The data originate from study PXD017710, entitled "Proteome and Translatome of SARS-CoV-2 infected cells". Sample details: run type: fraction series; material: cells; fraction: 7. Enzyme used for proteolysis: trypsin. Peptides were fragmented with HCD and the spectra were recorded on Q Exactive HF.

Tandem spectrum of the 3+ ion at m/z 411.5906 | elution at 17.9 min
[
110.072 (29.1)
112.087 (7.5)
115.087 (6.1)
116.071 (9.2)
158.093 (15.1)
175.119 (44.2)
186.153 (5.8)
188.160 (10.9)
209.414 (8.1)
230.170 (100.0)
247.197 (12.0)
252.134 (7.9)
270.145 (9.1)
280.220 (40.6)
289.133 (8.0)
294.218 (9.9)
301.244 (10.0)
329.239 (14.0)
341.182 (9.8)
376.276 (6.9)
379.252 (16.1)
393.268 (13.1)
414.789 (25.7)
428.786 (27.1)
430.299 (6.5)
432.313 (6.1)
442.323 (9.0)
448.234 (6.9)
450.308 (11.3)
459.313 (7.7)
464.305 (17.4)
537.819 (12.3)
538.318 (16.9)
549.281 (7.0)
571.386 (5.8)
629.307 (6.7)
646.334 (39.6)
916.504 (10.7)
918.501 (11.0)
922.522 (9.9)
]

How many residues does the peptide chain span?
7 amino acid residues.

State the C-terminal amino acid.
R, that is, arginine.

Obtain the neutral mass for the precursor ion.
From (m/z − 1.00728) × 3 we get 1231.750 Da.

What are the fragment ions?
* 175.119 = y1 +R
* 448.234 = y4 +AAM
* 549.281 = y5 +T
* 646.334 = y6 +P
* 294.218 = b1++ +[TMT6plex]-K[TMT6plex]
* 393.268 = b3++ +PT
* 428.786 = b4++ +A
* 464.305 = b5++ +A
* 158.093 = y1-NH3
* 289.133 = y2-NH3
* 629.307 = y6-NH3
* 252.134 = int(PTA-H2O)
* 270.145 = int(PTA)
* 341.182 = int(PTAA)
* 112.087 = immonium R-NH3
* 230.170 = intact tag

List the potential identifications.
1. [TMT6plex]-K[TMT6plex]PTAAMR (99%)

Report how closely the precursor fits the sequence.
The error is +1.9 ppm relative to the theoretical m/z of 411.5898.

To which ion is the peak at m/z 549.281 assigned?
m/z 549.281 represents y5, namely the last 5 residues (TAAMR), charge 1+.